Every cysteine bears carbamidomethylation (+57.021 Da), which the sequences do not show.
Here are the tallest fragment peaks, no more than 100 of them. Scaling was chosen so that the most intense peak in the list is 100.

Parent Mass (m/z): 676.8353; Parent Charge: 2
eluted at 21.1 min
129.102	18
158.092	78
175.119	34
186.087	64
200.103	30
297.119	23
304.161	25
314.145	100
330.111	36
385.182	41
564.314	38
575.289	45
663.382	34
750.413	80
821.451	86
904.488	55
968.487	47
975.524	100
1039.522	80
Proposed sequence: NAQAM[+15.9949]ASVFIER (confidence 99%)
Modifications: oxidation on M5; Elemental formula: C57H93N17O19S; Monoisotopic mass: 1351.6554 Da; Precursor mass error: +0.5 ppm; Bonds covered: 9 of 11; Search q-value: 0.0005; Measured neutral mass: 1351.656 Da; Order not fixed by the main ion series: N1-A2, F9-I10
Ion assignments: 158.092 = a2 | 175.119 = y1 | 186.087 = b2 | 200.103 = internal-AQ | 297.119 = b3-NH3 | 304.161 = y2 | 314.145 = b3 | 385.182 = b4 | 564.314 = y4 | 575.289 = y10-H2O^2 | 663.382 = y5 | 750.413 = y6 | 821.451 = y7 | 904.488 = y8-CH4SO | 968.487 = y8 | 975.524 = y9-CH4SO | 1039.522 = y9

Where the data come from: Conditions of this sample: material: biological traces on historical clothing; extract: SDS-PAGE single band, trypsin digest. The proteins underwent trypsin digestion. Which instrument? Orbitrap Astral.